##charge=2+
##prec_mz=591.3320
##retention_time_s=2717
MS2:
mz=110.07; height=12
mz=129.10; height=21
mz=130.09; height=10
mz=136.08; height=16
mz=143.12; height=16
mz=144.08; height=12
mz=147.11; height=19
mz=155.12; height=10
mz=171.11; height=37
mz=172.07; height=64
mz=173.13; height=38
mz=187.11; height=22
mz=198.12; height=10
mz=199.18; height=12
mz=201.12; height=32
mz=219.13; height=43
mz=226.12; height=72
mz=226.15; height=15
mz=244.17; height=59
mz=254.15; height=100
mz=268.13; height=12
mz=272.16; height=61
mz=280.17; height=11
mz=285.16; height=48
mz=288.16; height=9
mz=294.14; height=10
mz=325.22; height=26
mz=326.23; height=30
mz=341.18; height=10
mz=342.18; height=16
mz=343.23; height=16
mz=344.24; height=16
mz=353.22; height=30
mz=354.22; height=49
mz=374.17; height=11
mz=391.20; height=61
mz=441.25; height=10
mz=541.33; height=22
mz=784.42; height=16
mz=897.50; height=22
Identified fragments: 147.11 -> y1 +K | 244.17 -> y2 +P | 343.23 -> y3 +V | 541.33 -> y5 +PT | 784.42 -> y7 +DQ | 897.50 -> y8 +L | 172.07 -> b2 +NG | 285.16 -> b3 +I | 129.10 -> y1-H2O | 130.09 -> y1-NH3 | 325.22 -> y3-H2O | 268.13 -> b3-NH3 | 144.08 -> a2
Best match: NGILDQPTVPK, probability 99%
Elemental formula: C52H88N14O17
Calculated mass: 1180.6452 Da
Precursor error: +3.6 ppm
Explained intensity: 31%
Bonds covered: 7 of 10
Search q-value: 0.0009
Observed mass: 1180.649 Da
Order not fixed by the main ion series: N1-G2, D5-Q6, P7-T8

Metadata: Sample origin: Drosophila melanogaster. Enzymatic digestion was performed using trypsin. MS/MS on Q Exactive, fragmentation by HCD.